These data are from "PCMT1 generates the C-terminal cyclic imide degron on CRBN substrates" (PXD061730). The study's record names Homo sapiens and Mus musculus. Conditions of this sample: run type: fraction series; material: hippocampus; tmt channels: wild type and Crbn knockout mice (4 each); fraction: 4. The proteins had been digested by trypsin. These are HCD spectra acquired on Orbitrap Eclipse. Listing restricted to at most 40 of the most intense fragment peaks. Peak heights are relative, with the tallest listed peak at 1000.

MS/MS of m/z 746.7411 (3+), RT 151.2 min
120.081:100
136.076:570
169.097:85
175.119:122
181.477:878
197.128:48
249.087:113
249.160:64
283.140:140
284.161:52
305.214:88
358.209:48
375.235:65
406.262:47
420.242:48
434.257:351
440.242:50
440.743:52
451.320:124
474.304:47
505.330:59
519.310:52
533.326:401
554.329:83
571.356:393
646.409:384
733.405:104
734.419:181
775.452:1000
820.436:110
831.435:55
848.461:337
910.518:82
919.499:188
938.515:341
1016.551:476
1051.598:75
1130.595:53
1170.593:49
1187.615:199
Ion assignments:
  175.119 y_1 +R
  375.235 y_3 +SI
  474.304 y_4 +V
  571.356 y_5 +P
  734.419 y_6 +Y
  848.461 y_7 +N
  919.499 y_8 +A
  1016.551 y_9 +P
  1130.595 y_10 +N
  1187.615 y_11 +G
  434.257 b_1 +[TMTpro]-E
  533.326 b_2 +V
  646.409 b_3 +L
  775.452 b_4 +E
  938.515 b_5 +Y
  1051.598 b_6 +L
  358.209 y_3-NH3
  554.329 y_5-NH3
  831.435 y_7-NH3
  1170.593 y_11-NH3
  406.262 a_1
  505.330 a_2
  910.518 a_5
  169.097 int(PA)
  197.128 int(PV)
  283.140 int(NPA)
  284.161 int(PVS)
  136.076 immonium Y
  305.214 tag ion
Peptide call: [TMTpro]-EVLEYLGNPANYPVSIR
Confidence: 99%
Modified residues: a TMTpro tag on the N-terminus
Calculated monoisotopic mass: 2237.2017 Da
Precursor error: -0.1 ppm
Matched intensity: 78%
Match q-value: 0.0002
Measured neutral mass: 2237.201 Da